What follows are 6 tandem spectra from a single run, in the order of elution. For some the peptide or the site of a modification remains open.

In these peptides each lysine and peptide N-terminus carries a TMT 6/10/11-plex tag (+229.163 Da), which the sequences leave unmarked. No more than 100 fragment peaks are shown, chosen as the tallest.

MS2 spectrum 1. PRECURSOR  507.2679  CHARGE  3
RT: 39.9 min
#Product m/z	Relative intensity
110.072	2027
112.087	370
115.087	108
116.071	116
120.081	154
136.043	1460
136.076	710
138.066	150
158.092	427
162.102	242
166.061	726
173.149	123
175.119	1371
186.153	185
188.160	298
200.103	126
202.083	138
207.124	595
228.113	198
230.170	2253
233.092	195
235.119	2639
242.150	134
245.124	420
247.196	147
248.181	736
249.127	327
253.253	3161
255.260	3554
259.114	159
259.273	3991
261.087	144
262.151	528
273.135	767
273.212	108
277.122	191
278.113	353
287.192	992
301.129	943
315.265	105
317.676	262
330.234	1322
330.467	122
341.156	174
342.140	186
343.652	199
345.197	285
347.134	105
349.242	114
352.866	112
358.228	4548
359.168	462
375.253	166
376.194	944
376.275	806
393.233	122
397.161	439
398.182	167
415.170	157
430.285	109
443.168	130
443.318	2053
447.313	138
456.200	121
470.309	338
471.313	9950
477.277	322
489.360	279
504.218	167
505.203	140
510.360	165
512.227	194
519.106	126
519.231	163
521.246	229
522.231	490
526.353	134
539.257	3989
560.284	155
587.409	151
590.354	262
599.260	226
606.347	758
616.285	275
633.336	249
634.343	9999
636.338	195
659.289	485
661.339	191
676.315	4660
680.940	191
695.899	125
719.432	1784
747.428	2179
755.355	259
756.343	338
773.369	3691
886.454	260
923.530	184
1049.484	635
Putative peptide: GALM[Dioxidation]LPHYNSR (prob. 90%)
Modifications: dioxidation on M4
Theoretical neutral mass: 1518.7816 Da
Measured neutral mass: 1518.782 Da
Annotation:
m/z 110.072: H immonium
m/z 112.087: R-NH3 immonium
m/z 136.076: Y immonium
m/z 158.092: y1-NH3
m/z 175.119: y1
m/z 202.083: internal NS
m/z 207.124: internal PH-CO
m/z 230.170: whole tag
m/z 235.119: internal PH
m/z 245.124: y2-NH3
m/z 249.127: internal LM[Dioxidation]-CO
m/z 262.151: y2
m/z 273.135: internal HY-CO
m/z 277.122: internal LM[Dioxidation]
m/z 278.113: internal YN
m/z 287.192: b1
m/z 301.129: internal HY
m/z 330.234: a2
m/z 358.228: b2
m/z 359.168: y3-NH3
m/z 376.194: y3
m/z 398.182: internal PHY
m/z 415.170: internal HYN
m/z 443.318: a3
m/z 471.313: b3
m/z 512.227: internal PHYN
m/z 521.246: y4-H2O
m/z 522.231: y4-NH3
m/z 539.257: y4
m/z 599.260: internal PHYNS
m/z 606.347: a4
m/z 634.343: b4
m/z 659.289: y5-NH3
m/z 676.315: y5
m/z 719.432: a5
m/z 747.428: b5
m/z 755.355: y6-H2O
m/z 756.343: y6-NH3
m/z 773.369: y6
m/z 886.454: y7
m/z 1049.484: y8

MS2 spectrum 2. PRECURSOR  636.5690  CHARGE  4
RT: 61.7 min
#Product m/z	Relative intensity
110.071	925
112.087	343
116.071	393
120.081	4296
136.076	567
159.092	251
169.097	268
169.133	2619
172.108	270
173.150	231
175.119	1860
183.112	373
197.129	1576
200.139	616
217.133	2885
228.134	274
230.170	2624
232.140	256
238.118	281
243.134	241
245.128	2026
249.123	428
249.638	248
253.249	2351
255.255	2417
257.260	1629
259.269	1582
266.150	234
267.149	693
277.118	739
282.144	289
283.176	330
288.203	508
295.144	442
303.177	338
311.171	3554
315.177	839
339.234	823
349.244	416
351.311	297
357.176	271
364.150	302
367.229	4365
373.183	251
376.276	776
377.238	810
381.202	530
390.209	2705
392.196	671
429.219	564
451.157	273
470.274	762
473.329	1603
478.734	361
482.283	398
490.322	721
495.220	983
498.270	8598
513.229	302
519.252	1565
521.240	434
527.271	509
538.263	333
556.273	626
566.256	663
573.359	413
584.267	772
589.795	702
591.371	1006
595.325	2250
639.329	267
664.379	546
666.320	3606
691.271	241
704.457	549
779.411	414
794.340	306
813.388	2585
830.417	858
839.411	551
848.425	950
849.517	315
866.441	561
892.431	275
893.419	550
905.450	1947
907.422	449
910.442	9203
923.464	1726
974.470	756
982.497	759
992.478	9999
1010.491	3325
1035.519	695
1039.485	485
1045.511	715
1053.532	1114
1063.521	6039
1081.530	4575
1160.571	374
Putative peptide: HMPPSSGSAPVNLEPFFESAGR (prob. 99%)
Modifications: only the fixed ones
Theoretical neutral mass: 2542.2477 Da
Measured neutral mass: 2542.247 Da
Annotation:
m/z 110.071: H immonium
m/z 112.087: R-NH3 immonium
m/z 120.081: F immonium
m/z 169.097: internal AP
m/z 169.133: internal PV-CO
m/z 175.119: y1
m/z 197.129: internal PV
m/z 200.139: internal NL-CO
m/z 217.133: internal PF-CO
m/z 228.134: internal NL
m/z 230.170: whole tag
m/z 232.140: y2
m/z 243.134: internal LE
m/z 245.128: internal PF
m/z 249.123: internal FE-CO
m/z 249.638: b2 2+
m/z 267.149: internal FF-CO
m/z 277.118: internal FE
m/z 282.144: internal PPS
m/z 295.144: internal FF
m/z 303.177: y3
m/z 311.171: internal PVN
m/z 339.234: a1
m/z 357.176: internal NLE
m/z 364.150: internal FES
m/z 367.229: b1
m/z 373.183: y4-NH3
m/z 381.202: b5-H2O 2+
m/z 390.209: y4
m/z 392.196: internal PFF
m/z 470.274: a2
m/z 498.270: b2
m/z 513.229: internal PPSSGS
m/z 519.252: y5
m/z 521.240: internal EPFF
m/z 589.795: b10 2+
m/z 595.325: b3
m/z 639.329: b11 2+
m/z 666.320: y6
m/z 779.411: b5
m/z 813.388: y7
m/z 830.417: y16-H2O 2+
m/z 839.411: y16 2+
m/z 848.425: b6-H2O
m/z 866.441: b6
m/z 892.431: y8-H2O
m/z 893.419: y8-NH3
m/z 905.450: b7-H2O
m/z 910.442: y8
m/z 923.464: b7
m/z 982.497: a8
m/z 992.478: b8-H2O
m/z 1010.491: b8
m/z 1039.485: y9
m/z 1053.532: a9
m/z 1063.521: b9-H2O
m/z 1081.530: b9
m/z 1160.571: b10-H2O

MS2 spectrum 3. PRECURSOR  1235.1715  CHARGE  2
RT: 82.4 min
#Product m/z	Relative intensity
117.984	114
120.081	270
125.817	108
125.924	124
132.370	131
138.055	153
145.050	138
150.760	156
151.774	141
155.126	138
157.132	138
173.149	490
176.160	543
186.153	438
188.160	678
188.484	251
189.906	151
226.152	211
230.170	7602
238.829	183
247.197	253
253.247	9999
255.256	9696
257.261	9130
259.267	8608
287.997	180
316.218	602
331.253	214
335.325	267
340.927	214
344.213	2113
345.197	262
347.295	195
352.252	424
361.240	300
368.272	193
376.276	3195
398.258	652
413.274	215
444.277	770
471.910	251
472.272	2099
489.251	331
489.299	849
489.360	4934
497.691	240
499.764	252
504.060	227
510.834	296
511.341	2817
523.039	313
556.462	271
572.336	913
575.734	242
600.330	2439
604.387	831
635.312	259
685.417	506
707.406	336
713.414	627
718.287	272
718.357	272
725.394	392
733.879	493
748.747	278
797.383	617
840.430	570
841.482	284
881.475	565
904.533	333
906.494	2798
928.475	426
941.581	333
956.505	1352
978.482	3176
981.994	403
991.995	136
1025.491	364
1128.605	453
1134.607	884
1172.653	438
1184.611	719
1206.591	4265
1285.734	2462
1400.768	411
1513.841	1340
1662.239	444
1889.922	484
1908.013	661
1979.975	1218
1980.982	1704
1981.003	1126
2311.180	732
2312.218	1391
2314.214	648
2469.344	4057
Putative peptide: no reliable match
Measured neutral mass: 2468.328 Da

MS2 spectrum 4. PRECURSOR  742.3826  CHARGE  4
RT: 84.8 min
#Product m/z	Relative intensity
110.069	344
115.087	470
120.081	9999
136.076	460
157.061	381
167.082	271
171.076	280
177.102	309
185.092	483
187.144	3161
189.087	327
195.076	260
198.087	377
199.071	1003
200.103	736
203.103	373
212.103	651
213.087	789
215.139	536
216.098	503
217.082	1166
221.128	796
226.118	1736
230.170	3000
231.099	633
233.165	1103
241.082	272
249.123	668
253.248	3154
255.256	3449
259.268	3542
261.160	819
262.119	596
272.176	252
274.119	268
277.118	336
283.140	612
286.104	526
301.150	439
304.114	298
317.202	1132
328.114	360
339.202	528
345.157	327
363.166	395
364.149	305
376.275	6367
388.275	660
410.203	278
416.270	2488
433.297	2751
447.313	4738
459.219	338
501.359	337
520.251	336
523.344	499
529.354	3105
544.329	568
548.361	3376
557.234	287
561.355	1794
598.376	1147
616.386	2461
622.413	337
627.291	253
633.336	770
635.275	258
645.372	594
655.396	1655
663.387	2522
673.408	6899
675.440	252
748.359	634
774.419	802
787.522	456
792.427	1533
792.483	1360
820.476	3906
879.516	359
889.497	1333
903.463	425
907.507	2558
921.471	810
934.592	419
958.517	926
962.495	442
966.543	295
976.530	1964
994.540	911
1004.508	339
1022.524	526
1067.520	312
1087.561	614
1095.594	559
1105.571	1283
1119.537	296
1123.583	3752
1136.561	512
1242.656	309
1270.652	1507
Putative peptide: SVLSGFSSEFLAQTFNTEEDTAK (prob. 99%)
Modifications: only the fixed ones
Theoretical neutral mass: 2965.4962 Da
Measured neutral mass: 2965.501 Da
Annotation:
m/z 120.081: F immonium
m/z 189.087: internal SE-CO
m/z 198.087: internal NT-H2O
m/z 199.071: internal SE-H2O
m/z 200.103: internal AQ
m/z 203.103: internal TE-CO
m/z 213.087: internal TE-H2O
m/z 216.098: internal NT
m/z 217.082: internal SE
m/z 221.128: internal TF-CO
m/z 230.170: whole tag
m/z 231.099: internal TE
m/z 233.165: internal FL-CO
m/z 249.123: internal TF
m/z 261.160: internal FL
m/z 262.119: internal FN
m/z 277.118: internal EF
m/z 283.140: internal AQT-H2O
m/z 286.104: internal SSE-H2O
m/z 301.150: internal AQT
m/z 304.114: internal SSE
m/z 317.202: b1
m/z 345.157: internal TFN-H2O
m/z 363.166: internal TFN
m/z 364.149: internal SEF
m/z 376.275: y1
m/z 388.275: a2
m/z 416.270: b2
m/z 447.313: y2
m/z 501.359: a3
m/z 529.354: b3
m/z 548.361: y3
m/z 598.376: b4-H2O
m/z 616.386: b4
m/z 645.372: y4-H2O
m/z 655.396: b5-H2O
m/z 663.387: y4
m/z 673.408: b5
m/z 748.359: y11-NH3 2+
m/z 774.419: y5-H2O
m/z 792.427: y5
m/z 792.483: a6
m/z 820.476: b6
m/z 879.516: a7
m/z 889.497: b7-H2O
m/z 903.463: y6-H2O
m/z 907.507: b7
m/z 921.471: y6
m/z 966.543: a8
m/z 976.530: b8-H2O
m/z 994.540: b8
m/z 1004.508: y7-H2O
m/z 1022.524: y7
m/z 1095.594: a9
m/z 1105.571: b9-H2O
m/z 1119.537: y8-NH3
m/z 1123.583: b9
m/z 1136.561: y8
m/z 1242.656: a10
m/z 1270.652: b10

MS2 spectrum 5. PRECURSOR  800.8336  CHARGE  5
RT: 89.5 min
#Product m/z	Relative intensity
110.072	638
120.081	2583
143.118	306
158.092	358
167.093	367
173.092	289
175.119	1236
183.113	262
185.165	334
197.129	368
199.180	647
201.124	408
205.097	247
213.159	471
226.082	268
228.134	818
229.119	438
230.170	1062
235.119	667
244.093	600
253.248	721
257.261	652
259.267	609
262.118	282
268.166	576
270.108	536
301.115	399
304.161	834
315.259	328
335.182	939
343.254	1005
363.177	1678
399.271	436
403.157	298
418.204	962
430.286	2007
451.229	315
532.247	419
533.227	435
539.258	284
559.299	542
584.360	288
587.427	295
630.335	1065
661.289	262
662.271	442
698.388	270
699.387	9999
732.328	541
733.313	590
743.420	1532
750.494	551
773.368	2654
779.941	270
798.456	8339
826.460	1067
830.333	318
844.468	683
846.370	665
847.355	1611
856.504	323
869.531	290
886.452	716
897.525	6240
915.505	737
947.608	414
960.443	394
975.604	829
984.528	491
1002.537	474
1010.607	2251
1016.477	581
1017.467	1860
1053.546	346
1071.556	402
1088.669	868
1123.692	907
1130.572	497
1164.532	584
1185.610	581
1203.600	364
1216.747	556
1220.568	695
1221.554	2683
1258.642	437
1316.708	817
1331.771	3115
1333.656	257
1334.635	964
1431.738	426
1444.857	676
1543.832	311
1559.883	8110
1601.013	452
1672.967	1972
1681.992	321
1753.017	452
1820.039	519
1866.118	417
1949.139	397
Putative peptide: LSPGDVVIIPAGHPVAITASSNLNLLGFGIN[Deamidated]AENNER (prob. 50%) or LSPGDVVIIPAGHPVAITASSNLNLLGFGINAEN[Deamidated]NER (prob. 40%)
Measured neutral mass: 3999.132 Da
Annotation, taking the likeliest candidate:
m/z 110.072: H immonium
m/z 120.081: F immonium
m/z 158.092: y1-NH3
m/z 173.092: internal TA
m/z 175.119: y1
m/z 185.165: internal VI-CO
m/z 197.129: internal PV
m/z 201.124: internal IN[Deamidated]-CO
m/z 205.097: internal GF
m/z 213.159: internal VI
m/z 226.082: internal EN-H2O
m/z 228.134: internal NL
m/z 229.119: internal IN[Deamidated]
m/z 230.170: whole tag
m/z 235.119: internal HP
m/z 244.093: internal EN
m/z 262.118: internal GFG
m/z 268.166: internal PVA
m/z 270.108: internal PGD
m/z 304.161: y2
m/z 315.259: a1
m/z 343.254: b1
m/z 363.177: internal PAGH
m/z 418.204: y3
m/z 430.286: b2
m/z 532.247: y4
m/z 559.299: internal PAGHPV
m/z 584.360: b4
m/z 661.289: y5
m/z 699.387: b5
m/z 732.328: y6
m/z 798.456: b6
m/z 830.333: y7-NH3
m/z 847.355: y7
m/z 869.531: a7
m/z 897.525: b7
m/z 960.443: y8
m/z 1010.607: b8
m/z 1017.467: y9
m/z 1123.692: b9
m/z 1164.532: y10
m/z 1221.554: y11
m/z 1334.635: y12
m/z 1681.992: b15
m/z 1753.017: b16
m/z 1866.118: b17
m/z 1949.139: b18-H2O

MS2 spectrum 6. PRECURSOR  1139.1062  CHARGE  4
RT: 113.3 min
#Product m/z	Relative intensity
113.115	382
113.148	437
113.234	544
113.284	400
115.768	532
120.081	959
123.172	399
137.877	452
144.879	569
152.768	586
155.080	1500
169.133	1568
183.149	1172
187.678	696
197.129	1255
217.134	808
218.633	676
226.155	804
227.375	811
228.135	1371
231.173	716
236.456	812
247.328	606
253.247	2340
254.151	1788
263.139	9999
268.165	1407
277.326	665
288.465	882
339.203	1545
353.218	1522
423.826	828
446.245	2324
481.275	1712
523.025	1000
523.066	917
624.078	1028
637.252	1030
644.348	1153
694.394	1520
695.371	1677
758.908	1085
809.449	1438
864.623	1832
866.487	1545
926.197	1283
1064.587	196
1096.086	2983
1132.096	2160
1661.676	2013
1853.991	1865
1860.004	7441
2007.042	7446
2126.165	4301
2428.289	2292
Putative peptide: TDQIEVDKETLEM[Oxidation]LAALGMSEIPGVVQVDPVAVQPIPF (prob. 30%) or TDQIEVDKETLEMLAALGMSEIP[Oxidation]GVVQVDPVAVQPIPF (prob. 20%) or TDQIEVDKETLEMLAALGM[Oxidation]SEIPGVVQVDPVAVQPIPF (prob. 5%) or something else (prob. 45%)
Measured neutral mass: 4552.396 Da
Annotation, taking the likeliest candidate:
m/z 120.081: F immonium
m/z 254.151: internal PGV
m/z 263.139: y2
m/z 268.165: internal IPG
m/z 339.203: internal QPI
m/z 353.218: internal PGVV
m/z 446.245: b2
m/z 481.275: internal PGVVQ
m/z 694.394: b8 2+
m/z 758.908: b9 2+
m/z 809.449: b10 2+
m/z 1064.587: y10-H2O
m/z 1096.086: b15 2+
m/z 1860.004: b12
m/z 2007.042: b13

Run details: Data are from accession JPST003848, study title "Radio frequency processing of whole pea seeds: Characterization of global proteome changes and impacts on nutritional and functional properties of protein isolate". Source species: Lathyrus oleraceus subsp. oleraceus. Experimental condition: material: seed protein isolate. Digestion: trypsin. Acquisition was done on Q Exactive.